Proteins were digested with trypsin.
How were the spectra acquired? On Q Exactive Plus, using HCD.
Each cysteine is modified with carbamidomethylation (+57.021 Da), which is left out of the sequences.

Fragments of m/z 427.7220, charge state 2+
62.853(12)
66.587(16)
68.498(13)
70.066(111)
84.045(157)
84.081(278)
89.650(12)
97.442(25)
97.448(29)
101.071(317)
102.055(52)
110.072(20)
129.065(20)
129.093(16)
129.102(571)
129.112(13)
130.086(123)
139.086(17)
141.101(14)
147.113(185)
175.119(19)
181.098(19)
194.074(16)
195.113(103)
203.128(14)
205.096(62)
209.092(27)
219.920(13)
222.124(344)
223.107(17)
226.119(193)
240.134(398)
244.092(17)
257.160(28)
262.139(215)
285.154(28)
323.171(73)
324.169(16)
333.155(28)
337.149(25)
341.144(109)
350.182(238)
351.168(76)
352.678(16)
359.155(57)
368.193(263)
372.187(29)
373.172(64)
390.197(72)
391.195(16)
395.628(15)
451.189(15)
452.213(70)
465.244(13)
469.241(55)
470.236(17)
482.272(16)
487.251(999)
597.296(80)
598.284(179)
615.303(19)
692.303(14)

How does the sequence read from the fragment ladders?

Neutral precursor mass: 853.429 Da, from m/z 427.7220 at charge 2+.

y ions in order from the C-terminus, measured from water plus a proton (19.018):
y1 147.113: +128.095 = K
y2 262.139: +115.026 = D
y3 390.197: +128.058 = Q
y4 487.251: +97.054 = P
y5 615.303: +128.052 = Q
What remains between the final y ion and the whole peptide (MH+)? 239.13 = an unassigned stretch

b ladder (N-terminus first), start = proton (1.007):
b ion 240.134: +239.127 = an unassigned stretch
b ion 368.193: +128.059 = Q
b ion 465.244: +97.051 = P
Beyond the last b ion, up to the whole peptide (MH+, less water): 371.18 = an unassigned stretch

Partial sequence: {239.127}QPQDK.

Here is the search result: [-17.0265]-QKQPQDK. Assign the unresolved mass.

Gap 239.127 -> [-17.0265]-QK (239.127)
Total: 853.429 Da calculated, 853.429 Da from the precursor.

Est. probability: 0.99
Annotated peaks: imm. P 70.066, a_1 84.045, imm. K-NH3 84.081, imm. Q 101.071, y_1-H2O 129.102, y_1-NH3 130.086, y_1 147.113, b_2-H2O 222.124, b_2-NH3 223.107, int QP 226.119, b_2 240.134, int QD 244.092, int KQ 257.160, y_2 262.139, int PQD 341.144, b_3-H2O 350.182, b_3-NH3 351.168, b_3 368.193, y_3-H2O 372.187, y_3-NH3 373.172, y_3 390.197, b_4 465.244, y_4-H2O 469.241, int KQPQ 482.272, y_4 487.251, y_5-H2O 597.296, y_5-NH3 598.284, y_5 615.303